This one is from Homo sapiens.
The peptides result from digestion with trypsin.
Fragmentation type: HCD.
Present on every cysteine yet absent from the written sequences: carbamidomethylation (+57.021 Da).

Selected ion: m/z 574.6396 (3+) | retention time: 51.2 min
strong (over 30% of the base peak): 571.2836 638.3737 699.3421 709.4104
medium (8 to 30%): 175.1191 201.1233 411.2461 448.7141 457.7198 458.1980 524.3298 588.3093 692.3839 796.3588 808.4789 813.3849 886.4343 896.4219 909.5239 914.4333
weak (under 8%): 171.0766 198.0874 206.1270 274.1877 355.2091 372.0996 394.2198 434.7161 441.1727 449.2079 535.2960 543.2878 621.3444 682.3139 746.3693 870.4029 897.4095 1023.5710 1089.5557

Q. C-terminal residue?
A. R = arginine.

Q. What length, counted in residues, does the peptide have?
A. 14 residues long.

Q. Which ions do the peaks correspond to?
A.
y(1)+ +R 175.12
y(2)+ +V 274.19
y(3)+ +H 411.25
y(3)++ 206.13
y(4)+ +L 524.33
y(5)+ +N 638.37
y(6)+ +A 709.41
y(6)++ 355.21
y(7)+ +V 808.48
y(8)+ +T 909.52
y(9)+ +N 1023.57
b(3)+ +[Carbamyl]-ERE 458.20
b(4)+ +L 571.28
b(5)+ +Q 699.34
b(6)+ +N 813.38
b(7)+ +T 914.43
b(7)++ 457.72
y(3)-NH3+ 394.22
y(5)-NH3+ 621.34
y(6)-NH3+ 692.38
b(3)-NH3+ 441.17
b(5)-NH3+ 682.31
b(6)-NH3+ 796.36
b(7)-H2O+ 896.42
b(7)-NH3+ 897.41
b(7)-H2O++ 448.71
b(7)-NH3++ 449.21
a(4)+ 543.29
a(7)+ 886.43
TV internal 201.12

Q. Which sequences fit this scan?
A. [Carbamyl]-ERELQNTVANLHVR, probability 99%

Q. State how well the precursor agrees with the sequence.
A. Using the theoretical m/z of 574.6396, one obtains an error of +0.1 ppm.

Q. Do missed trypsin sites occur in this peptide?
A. Uncut after R2; total 1.

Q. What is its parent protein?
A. Secretory carrier-associated membrane protein 2 (SCAMP2, O15127), residues 103 to 116.

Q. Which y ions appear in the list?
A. y1, y2, y3, y4, y5, y6, y7, y8 and y9.